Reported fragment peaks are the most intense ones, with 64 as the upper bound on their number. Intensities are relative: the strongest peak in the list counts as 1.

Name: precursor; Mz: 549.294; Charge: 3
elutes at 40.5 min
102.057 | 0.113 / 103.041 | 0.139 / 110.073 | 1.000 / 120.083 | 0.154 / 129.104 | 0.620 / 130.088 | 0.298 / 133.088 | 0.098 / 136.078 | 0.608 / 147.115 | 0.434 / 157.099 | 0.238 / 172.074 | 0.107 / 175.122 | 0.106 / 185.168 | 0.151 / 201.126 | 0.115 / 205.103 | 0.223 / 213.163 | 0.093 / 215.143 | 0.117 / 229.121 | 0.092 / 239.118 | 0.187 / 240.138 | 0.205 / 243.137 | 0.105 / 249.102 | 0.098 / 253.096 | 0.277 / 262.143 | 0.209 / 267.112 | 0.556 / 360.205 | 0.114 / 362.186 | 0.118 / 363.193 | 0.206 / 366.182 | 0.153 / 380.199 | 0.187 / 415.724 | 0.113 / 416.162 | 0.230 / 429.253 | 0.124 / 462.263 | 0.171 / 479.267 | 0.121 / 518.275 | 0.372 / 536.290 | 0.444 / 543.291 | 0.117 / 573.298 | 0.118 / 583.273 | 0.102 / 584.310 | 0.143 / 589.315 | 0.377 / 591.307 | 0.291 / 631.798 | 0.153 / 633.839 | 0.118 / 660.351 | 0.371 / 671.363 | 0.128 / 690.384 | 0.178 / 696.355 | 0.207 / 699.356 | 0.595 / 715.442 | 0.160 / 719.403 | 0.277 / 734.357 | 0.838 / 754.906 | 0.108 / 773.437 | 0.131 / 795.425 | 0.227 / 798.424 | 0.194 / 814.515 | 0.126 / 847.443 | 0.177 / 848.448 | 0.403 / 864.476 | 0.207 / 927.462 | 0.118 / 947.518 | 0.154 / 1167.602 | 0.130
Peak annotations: 102.057 immonium E | 110.073 immonium H | 129.104 y1-H2O | 130.088 y1-NH3 | 136.078 immonium Y | 147.115 y1 | 157.099 internal VG | 185.168 internal IV-CO | 201.126 internal VT | 213.163 internal IV | 215.143 internal EI-CO | 229.121 internal VE | 239.118 a2 | 240.138 b4^2 | 243.137 internal EI | 249.102 b2-H2O | 262.143 y2 | 267.112 b2 | 360.205 y6^2 | 362.186 b3-H2O | 363.193 y3 | 380.199 b3 | 415.724 y7-H2O^2 | 462.263 y4 | 479.267 b4 | 518.275 b5-H2O | 536.290 b5 | 543.291 p-H2O^3 | 573.298 y5-H2O | 584.310 y10^2 | 591.307 y5 | 633.839 y11^2 | 671.363 a6 | 690.384 y12^2 | 699.356 b6 | 719.403 y6 | 754.906 y13^2 | 798.424 b7 | 848.448 y7 | 927.462 b8 | 947.518 y8 | 1167.602 y10
Peptide: HEIVGYVEKEVTDK
Confidence: almost certain, 99%
Could also be: none
Mods: none
Formula: C73H116N18O25
Share of listed intensity explained: 68%
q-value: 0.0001
Protein match: Large ribosomal subunit protein bL17 (rplQ, A0A1D2LJE7)
Organism: Brochothrix thermosphacta
Neutral mass: 1644.860 Da

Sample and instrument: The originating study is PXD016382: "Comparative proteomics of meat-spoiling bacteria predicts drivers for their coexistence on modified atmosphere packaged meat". Protease: trypsin. Which instrument and fragmentation? Q Exactive HF-X and HCD.